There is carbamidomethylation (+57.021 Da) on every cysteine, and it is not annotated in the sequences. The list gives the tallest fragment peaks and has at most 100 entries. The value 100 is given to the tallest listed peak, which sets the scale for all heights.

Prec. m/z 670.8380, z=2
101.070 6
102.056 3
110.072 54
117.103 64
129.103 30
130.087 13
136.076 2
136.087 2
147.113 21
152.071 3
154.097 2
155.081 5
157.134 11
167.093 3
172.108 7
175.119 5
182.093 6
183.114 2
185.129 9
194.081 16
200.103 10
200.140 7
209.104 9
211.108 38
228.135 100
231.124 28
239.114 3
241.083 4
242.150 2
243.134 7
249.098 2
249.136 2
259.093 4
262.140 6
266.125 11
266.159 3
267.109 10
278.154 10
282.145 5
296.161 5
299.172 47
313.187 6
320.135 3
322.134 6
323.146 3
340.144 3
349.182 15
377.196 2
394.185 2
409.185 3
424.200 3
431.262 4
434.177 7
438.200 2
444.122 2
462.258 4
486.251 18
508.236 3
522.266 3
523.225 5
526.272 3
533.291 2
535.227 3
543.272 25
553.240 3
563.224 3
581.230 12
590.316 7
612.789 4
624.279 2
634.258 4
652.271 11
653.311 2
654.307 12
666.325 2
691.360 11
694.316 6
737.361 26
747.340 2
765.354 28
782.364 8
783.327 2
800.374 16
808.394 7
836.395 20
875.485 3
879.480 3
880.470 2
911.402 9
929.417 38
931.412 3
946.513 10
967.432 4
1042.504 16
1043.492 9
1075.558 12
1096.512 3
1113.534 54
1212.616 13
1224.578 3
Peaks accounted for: 147.113 y1 +K, 278.154 y2 +M, 486.251 y4 +HA, 543.272 y5 +G, 800.374 y7 +EQ, 929.417 y8 +E, 1042.504 y9 +L, 1113.534 y10 +A, 228.135 b2 +VQ, 299.172 b3 +A, 129.103 y1-H2O, 130.087 y1-NH3, 654.307 y6-NH3, 782.364 y7-H2O, 911.402 y8-H2O, 1096.512 y10-NH3, 1224.578 y11-NH3, 612.789 y11-NH3++, 211.108 b2-NH3, 282.145 b3-NH3, 653.311 b6-NH3, 200.140 a2, 157.134 int AL-CO, 172.108 int QA-CO, 185.129 int AL, 200.103 int QA, 209.104 int HA, 241.083 int EE-H2O, 243.134 int LE, 259.093 int EE, 266.125 int GHA, 313.187 int QAL, 323.146 int QGH, 340.144 int HAM, 394.185 int QGHA, 101.070 imm. Q, 102.056 imm. E, 110.072 imm. H
Proposed peptide: VQALEEQGHAMK (99%)
Mods: none
Elemental formula: C56H93N17O19S
Calculated monoisotopic mass: 1339.6554 Da
Error: +4.5 ppm
Explained intensity: 58%
Backbone bonds with an ion: 8 of 11
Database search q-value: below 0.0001
Protein: Ferritin (HMPREF9195_01445, A0AA87NSR1)
Residues: 45-56
Precursor neutral mass: 1339.661 Da
Order not shown by the fragments: V1-Q2, E6-Q7, H9-A10

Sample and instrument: Comparative genomics of bovine digital dermatitis treponemes, human treponemes and a bovine gastrointestinal treponeme, supported by shotgun proteomics of the sequenced strains grown in routine culture. Proteomes were used to confirm expression of genes unique to bovine strains, such as the phosphate utilisation cluster and the mannuronic acid sugar pathway. Sample conditions: material: cell pellet. Protease: trypsin. The measurements were made on Q Exactive.